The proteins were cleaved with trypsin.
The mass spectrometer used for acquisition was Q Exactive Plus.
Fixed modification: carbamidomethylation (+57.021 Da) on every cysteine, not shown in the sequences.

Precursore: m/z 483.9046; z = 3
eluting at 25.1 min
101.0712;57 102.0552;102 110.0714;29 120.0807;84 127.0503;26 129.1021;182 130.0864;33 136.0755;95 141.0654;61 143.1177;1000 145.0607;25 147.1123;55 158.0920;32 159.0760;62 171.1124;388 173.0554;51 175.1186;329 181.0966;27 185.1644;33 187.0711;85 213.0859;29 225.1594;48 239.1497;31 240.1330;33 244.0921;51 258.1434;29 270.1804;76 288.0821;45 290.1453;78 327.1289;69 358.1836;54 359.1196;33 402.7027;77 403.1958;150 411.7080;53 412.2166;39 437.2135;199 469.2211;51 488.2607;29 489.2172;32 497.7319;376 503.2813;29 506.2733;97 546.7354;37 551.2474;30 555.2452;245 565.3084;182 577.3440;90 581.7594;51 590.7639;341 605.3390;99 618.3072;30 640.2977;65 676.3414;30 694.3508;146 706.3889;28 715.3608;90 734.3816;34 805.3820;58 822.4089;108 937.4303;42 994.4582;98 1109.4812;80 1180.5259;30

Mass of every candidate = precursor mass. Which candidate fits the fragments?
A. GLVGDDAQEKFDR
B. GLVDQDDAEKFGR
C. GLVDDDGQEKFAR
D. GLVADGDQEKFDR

(D)

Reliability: near certain
Annotation:
Q immonium 101.0712
E immonium 102.0552
F immonium 120.0807
a2+ 143.1177
internal-DG-CO 145.0607
y1-NH3+ 158.0920
internal-AD-CO 159.0760
b2+ 171.1124
internal-DG 173.0554
y1+ 175.1186
internal-AD 187.0711
internal-EK-H2O 240.1330
internal-DQ 244.0921
internal-EK 258.1434
b3+ 270.1804
internal-DGD 288.0821
y2+ 290.1453
internal-ADGD 359.1196
y6-H2O++ 402.7027
y6-NH3++ 403.1958
y6++ 411.7080
y3+ 437.2135
y7++ 469.2211
y8-NH3++ 489.2172
y8++ 497.7319
y9-NH3++ 546.7354
y9++ 555.2452
y4+ 565.3084
y10-H2O++ 581.7594
y10++ 590.7639
y11++ 640.2977
y5-H2O+ 676.3414
y5+ 694.3508
y6-NH3+ 805.3820
y6+ 822.4089
y7+ 937.4303
y8+ 994.4582
y9+ 1109.4812
y10+ 1180.5259